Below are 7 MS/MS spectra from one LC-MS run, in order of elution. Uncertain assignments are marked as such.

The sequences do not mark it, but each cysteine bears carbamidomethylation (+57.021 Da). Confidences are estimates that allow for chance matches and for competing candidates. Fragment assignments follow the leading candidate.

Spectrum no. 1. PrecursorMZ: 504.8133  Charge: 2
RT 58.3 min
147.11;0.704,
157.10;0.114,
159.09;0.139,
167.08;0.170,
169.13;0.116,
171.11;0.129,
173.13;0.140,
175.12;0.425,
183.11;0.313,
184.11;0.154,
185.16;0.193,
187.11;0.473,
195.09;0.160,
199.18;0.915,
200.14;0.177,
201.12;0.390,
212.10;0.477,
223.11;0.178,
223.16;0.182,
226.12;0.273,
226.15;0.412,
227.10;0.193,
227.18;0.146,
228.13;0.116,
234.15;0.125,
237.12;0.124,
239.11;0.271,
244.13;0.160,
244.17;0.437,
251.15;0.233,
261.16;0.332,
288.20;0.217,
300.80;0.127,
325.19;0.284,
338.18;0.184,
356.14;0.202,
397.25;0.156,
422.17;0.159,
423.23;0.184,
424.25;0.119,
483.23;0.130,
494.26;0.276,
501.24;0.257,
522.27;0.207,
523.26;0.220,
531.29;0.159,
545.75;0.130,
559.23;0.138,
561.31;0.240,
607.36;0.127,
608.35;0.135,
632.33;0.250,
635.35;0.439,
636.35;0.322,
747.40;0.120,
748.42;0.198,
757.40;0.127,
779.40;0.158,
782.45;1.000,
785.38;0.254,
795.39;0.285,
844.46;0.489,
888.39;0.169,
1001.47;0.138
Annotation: y7 = 782.45, a2 = 199.18, y1 = 147.11, y3 = 397.25, b2 = 227.18
Putative IDs:
- LIGSIQHLK [70%]
Looks chimeric with: GTFAHLSELHCDK/3 at m/z 505.57, with y3 = 422.17, y4 = 559.23, y7 = 888.39, y8 = 1001.47

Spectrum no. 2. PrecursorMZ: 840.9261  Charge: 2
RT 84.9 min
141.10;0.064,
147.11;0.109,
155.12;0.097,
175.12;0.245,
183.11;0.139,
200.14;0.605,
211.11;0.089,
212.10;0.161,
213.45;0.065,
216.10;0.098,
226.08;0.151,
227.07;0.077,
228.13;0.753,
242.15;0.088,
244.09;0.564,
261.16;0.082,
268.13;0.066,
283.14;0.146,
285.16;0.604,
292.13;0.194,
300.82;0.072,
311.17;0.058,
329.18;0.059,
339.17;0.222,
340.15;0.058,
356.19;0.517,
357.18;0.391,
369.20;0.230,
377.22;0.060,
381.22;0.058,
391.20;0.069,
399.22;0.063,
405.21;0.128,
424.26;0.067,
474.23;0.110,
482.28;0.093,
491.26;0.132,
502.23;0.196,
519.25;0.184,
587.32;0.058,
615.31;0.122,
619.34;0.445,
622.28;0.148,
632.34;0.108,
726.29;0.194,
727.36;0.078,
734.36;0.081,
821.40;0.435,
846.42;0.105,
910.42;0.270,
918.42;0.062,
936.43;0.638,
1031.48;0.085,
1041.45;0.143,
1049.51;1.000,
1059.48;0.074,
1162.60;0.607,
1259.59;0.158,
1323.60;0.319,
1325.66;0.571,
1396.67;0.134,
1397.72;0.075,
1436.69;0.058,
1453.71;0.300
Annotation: y9 = 1049.51, b2 = 228.13, y8 = 936.43, y10 = 1162.60, a2 = 200.14, b3 = 285.16, y11 = 1325.66, b4 = 356.19, y5 = 619.34, y7 = 821.40, y13 = 1453.71, y1 = 175.12, y3 = 369.20, b4-17 = 339.17, b5-17 = 502.23, internal GAY = 292.13, b5 = 519.25, a5 = 491.26, internal LGAY = 405.21, b6-17 = 615.31, b6 = 632.34, y4 = 482.28, b2-17 = 211.11, internal LGA = 242.15, y6 = 734.36, y13^2+ = 727.36, b3-17 = 268.13, y8-18 = 918.42, y13-17 = 1436.69
Putative IDs:
- NLGAYIIDSDHLGHR [99%]
Formula: C73H113N23O23
Precursor mass error: -0.2 ppm

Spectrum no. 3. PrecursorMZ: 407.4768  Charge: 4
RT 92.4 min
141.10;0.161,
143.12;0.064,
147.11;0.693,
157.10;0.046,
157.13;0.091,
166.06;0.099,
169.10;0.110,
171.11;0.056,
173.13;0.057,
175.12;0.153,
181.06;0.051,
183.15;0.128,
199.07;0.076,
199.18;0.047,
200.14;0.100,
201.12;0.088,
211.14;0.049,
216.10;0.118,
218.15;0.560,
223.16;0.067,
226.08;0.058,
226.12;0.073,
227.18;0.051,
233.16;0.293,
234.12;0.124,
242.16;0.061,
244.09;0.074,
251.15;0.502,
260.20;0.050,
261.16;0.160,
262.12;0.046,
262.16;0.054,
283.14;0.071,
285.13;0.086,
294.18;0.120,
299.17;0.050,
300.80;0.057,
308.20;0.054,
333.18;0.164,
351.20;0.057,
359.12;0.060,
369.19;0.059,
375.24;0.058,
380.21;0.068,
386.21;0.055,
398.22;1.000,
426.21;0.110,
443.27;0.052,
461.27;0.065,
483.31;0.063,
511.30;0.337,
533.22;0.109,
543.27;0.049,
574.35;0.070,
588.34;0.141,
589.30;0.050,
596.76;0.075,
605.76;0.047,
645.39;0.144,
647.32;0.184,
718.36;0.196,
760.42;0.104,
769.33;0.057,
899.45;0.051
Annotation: b3 = 398.22, y1 = 147.11, y2 = 218.15, b2 = 251.15, b4 = 511.30, internal FL-28 = 233.16, y3 = 333.18, internal FL = 261.16, y6 = 645.39, internal NE-28 = 216.10, y7 = 760.42, y2-18 = 200.14, y2-17 = 201.12, internal HF = 285.13, internal NE = 244.09, y5 = 574.35, b3-18 = 380.21, a2 = 223.16, y4 = 461.27, a4 = 483.31, internal NED = 359.12, internal NE-18 = 226.08, internal LL = 227.18, internal LL-28 = 199.18
Putative IDs:
- IHFLLNEDALKDAK [99%]
Formula: C74H119N19O22
Precursor mass error: +0.2 ppm

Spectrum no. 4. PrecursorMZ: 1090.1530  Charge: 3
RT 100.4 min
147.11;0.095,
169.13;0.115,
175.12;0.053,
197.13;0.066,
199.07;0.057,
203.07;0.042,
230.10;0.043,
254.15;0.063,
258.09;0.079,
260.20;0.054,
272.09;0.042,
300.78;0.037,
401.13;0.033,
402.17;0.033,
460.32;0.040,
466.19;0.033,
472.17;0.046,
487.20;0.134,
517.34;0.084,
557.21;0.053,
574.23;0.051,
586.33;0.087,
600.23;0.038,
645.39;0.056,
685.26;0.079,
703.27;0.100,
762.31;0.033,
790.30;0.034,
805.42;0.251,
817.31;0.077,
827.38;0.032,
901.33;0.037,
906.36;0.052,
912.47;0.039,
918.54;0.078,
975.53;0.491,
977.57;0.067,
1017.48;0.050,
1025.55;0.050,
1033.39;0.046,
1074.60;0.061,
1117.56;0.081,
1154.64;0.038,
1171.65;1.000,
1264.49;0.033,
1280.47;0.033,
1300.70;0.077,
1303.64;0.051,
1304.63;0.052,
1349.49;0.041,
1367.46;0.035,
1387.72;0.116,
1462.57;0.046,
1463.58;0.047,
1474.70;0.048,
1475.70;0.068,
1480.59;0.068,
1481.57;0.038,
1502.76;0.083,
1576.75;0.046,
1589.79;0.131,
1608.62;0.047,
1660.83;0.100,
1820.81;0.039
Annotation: y11 = 1171.65, y9 = 975.53, y7 = 805.42, internal PCTQ = 487.20, y15 = 1589.79, y13 = 1387.72, internal PV-28 = 169.13, b6 = 703.27, y16 = 1660.83, y1 = 147.11, y11^2+ = 586.33, y5 = 517.34, y14 = 1502.76, internal PC = 258.09, b6-18 = 685.26, y12 = 1300.70, b13 = 1480.59, internal PV = 197.13, internal PVG = 254.15, y10 = 1074.60, b2-18 = 199.07, y6 = 645.39, y2 = 260.20, b5-18 = 557.21, internal PCTQS = 574.23, b13-18 isotope = 1463.58, b14 = 1608.62, b9 = 1033.39, b13-18 = 1462.57, internal PC-28 = 230.10, internal DS = 203.07, b12-18 = 1349.49, y4 = 460.32, y11-17 = 1154.64, b8-17 = 901.33, b12 = 1367.46, b7 = 790.30, b11 = 1280.47, internal QASD = 402.17, a7 = 762.31
Putative IDs:
- ESPCTQSQDSCSLQASDSEPVGLCQGSLIK [99%]
Formula: C130H214N38O54S3
Precursor mass error: +1.3 ppm

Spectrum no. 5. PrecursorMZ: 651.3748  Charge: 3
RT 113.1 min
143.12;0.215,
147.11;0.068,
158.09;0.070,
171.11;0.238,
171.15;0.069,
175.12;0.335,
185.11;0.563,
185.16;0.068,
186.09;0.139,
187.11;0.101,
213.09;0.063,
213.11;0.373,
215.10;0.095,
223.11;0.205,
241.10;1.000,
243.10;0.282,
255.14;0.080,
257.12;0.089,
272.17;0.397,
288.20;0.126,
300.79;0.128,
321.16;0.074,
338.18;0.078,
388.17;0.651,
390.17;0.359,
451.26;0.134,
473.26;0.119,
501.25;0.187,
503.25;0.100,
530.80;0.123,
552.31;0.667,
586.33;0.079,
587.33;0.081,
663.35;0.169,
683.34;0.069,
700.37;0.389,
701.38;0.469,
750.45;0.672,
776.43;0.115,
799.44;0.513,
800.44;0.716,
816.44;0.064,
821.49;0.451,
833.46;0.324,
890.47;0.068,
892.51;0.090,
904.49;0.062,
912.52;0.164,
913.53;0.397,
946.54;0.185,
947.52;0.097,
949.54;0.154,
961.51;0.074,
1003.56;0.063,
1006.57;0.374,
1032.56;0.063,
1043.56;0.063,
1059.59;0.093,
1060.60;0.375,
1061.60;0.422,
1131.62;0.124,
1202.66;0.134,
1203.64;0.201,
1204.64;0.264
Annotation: y6 = 750.45, y4 = 552.31, b17-17^2+ = 799.44, y7 = 821.49, b11 isotope = 1061.60, b11 = 1060.60, y10 = 1006.57, y1 = 175.12, b8 = 833.46, b2 = 171.11, a2 = 143.12, b9 = 946.54, b6 = 663.35, y9 = 949.54, internal GGA = 186.09, y3 = 451.26, b13 = 1202.66, b12 = 1131.62, b11^2+ = 530.80, b7 = 776.43, y8 = 892.51, internal GGAA = 257.12, y2 = 338.18, y2-17 = 321.16, y1-17 = 158.09, b8-17 = 816.44, b11-17 = 1043.56, b10 = 1003.56
Putative IDs:
- VALQHNLGLGGAAVVTLYR [99%]
Formula: C88H146N26O24
Precursor mass error: +1.1 ppm

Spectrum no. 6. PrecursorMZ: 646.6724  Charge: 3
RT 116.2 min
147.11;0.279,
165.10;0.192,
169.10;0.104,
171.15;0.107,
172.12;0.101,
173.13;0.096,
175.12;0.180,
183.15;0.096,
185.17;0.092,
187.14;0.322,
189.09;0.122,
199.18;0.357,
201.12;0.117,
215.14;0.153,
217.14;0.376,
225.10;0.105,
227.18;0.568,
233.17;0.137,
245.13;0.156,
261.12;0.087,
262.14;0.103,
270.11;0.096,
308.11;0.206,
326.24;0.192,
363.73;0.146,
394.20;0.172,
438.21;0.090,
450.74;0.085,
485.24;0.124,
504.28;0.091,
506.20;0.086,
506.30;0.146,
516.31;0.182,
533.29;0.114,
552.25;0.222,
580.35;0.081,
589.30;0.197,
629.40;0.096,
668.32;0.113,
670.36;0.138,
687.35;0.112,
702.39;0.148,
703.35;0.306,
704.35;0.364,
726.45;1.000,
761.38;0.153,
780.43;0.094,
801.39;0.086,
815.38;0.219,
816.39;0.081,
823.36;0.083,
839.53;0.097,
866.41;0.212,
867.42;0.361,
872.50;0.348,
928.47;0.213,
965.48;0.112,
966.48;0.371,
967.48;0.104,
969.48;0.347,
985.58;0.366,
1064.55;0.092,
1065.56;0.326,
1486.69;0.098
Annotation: y7 = 726.45, y1 = 147.11, y5 = 516.31, y7^2+ = 363.73, b2 = 189.09, y8 = 839.53, y6 = 629.40
Putative IDs:
- STCTINYSTALPLAQGIK [90%]
Formula: C84H140N22O28S
Precursor mass error: +1.3 ppm

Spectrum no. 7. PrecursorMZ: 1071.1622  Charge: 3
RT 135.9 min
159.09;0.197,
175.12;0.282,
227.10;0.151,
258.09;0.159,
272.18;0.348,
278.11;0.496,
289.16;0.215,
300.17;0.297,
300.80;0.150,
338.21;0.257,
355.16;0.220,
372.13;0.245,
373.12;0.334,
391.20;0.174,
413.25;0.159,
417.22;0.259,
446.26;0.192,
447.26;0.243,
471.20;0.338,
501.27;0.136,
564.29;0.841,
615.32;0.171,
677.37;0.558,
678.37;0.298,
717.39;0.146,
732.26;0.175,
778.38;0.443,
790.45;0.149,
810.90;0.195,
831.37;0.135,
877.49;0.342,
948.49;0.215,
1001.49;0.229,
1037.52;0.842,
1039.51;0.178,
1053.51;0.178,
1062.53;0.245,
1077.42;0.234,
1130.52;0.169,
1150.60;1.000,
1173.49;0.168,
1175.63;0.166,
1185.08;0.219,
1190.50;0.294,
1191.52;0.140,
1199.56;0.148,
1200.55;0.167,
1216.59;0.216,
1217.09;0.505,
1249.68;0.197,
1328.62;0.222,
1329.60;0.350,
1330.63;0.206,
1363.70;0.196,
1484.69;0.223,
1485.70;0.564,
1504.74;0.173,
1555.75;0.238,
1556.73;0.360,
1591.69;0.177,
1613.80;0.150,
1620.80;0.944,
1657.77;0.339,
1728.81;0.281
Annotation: y9 = 1150.60, y13 = 1620.80, y8 = 1037.52, y4 = 564.29, y5 = 677.37, y7 = 877.49, internal PCNV = 471.20, internal PCD = 373.12, b11 = 1190.50, y1 = 175.12, y3 = 417.22, internal PCN = 372.13, b10 = 1077.42, y2 = 289.16, y10 = 1249.68, y11 = 1363.70, y13^2+ = 810.90, b15 = 1591.69, b7 = 732.26, b11-17 = 1173.49, y6 = 790.45
Putative IDs:
- TNGSPCDPTFILGCAPCNVICSIIFQNR [99%]
Formula: C136H215N39O43S4
Precursor mass error: -2.2 ppm

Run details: The sample originates from Rattus norvegicus. The study asks how long-term dietary disulfiram changes the liver proteome in relation to its anti-obesity effects. Male Sprague-Dawley rats were fed standard diet alone or supplemented with a low or high dose of disulfiram for 12 weeks (8 per group). Livers were analysed by label-free proteomics. Experimental condition: strain: Sprague-Dawley; material: liver; treatment: disulfiram; dose: 100 mg/kg body weight; medium: standard diet; time: 12 weeks. Digested with trypsin. Measured on Q Exactive (HCD).